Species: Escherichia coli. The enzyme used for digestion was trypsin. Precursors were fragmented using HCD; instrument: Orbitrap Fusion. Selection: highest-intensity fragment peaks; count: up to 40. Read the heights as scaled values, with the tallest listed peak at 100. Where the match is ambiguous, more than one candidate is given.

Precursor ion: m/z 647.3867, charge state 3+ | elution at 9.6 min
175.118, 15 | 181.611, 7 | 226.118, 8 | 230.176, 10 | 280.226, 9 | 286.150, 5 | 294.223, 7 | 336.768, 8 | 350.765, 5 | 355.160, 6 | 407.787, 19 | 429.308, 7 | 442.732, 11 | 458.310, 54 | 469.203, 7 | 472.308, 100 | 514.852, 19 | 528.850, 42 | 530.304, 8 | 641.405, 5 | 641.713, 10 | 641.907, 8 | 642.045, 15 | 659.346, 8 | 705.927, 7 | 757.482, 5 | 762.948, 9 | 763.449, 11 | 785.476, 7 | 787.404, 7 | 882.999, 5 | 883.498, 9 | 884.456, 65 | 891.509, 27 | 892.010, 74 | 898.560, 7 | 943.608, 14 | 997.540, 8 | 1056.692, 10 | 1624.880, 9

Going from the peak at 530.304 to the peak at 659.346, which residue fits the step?
Observed difference: 129.042. Matching residue: glutamate (E). Residue mass: 129.043.

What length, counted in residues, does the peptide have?
It has 12 residues.

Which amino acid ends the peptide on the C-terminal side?
Arginine, R.

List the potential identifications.
[TMT6plex]-K[TMT6plex]LNEIPQENIQR (confidence 0.99)

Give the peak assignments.
- 175.118: y1+
- 226.118: int(PQ)
- 286.150: y2-NH3+
- 294.223: b1++
- 350.765: b2++
- 407.787: b3++
- 442.732: y7++
- 472.308: b4++
- 528.850: b5++
- 530.304: y4+
- 641.405: b7++
- 641.713: p-NH3+++
- 641.907: b7++ isotope
- 642.045: p-NH3+++ isotope
- 659.346: y5+
- 705.927: b8++
- 762.948: b9++
- 763.449: b9++ isotope
- 787.404: y6+
- 883.498: b11++
- 884.456: y7+
- 943.608: b4+
- 997.540: y8+
- 1056.692: b5+